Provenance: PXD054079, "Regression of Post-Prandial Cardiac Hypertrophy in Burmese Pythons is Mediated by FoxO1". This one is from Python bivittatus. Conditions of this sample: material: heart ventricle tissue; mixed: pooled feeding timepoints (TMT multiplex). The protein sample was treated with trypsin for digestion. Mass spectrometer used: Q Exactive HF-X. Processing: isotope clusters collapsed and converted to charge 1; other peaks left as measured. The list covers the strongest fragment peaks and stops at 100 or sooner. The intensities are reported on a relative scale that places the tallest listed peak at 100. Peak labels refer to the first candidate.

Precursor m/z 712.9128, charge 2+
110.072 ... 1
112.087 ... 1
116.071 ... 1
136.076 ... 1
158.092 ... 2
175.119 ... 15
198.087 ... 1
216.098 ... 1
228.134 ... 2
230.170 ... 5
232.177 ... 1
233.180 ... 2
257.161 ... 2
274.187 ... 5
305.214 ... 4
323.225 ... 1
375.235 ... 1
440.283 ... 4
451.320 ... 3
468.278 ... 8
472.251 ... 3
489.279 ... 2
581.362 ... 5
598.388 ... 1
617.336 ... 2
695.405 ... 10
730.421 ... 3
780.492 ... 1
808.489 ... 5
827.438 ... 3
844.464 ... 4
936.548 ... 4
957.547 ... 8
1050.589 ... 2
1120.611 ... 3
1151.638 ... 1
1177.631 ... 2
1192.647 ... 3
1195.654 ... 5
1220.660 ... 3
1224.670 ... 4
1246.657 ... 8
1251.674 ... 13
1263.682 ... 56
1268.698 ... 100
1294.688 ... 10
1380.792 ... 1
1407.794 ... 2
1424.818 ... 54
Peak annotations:
m/z 112.087: Imm-R-NH3
m/z 136.076: Imm-Y
m/z 158.092: y1-NH3
m/z 175.119: y1
m/z 257.161: y2-NH3
m/z 274.187: y2
m/z 305.214: tag ion
m/z 375.235: y3
m/z 440.283: a1
m/z 468.278: b1
m/z 472.251: y4-NH3
m/z 489.279: y4
m/z 581.362: b2
m/z 617.336: y5
m/z 695.405: b3
m/z 730.421: y6
m/z 780.492: a4
m/z 808.489: b4
m/z 827.438: y7-NH3
m/z 844.464: y7
m/z 936.548: b5
m/z 957.547: y8
m/z 1050.589: b6
m/z 1151.638: b7
m/z 1424.818: precursor
Assignment: [TMTpro]-YLNLQNTVR [99%]
Mods: a TMTpro tag on the N-terminus
Theoretical neutral mass: 1423.8108 Da
Precursor error: +0.2 ppm
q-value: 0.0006
Source protein: Acyl-coenzyme A thioesterase 9, mitochondrial isoform X1 (ACOT9, A0A9F2R537)
Location: 109-117
Organism: Python bivittatus
Observed mass: 1423.811 Da
Order not shown by the fragments: none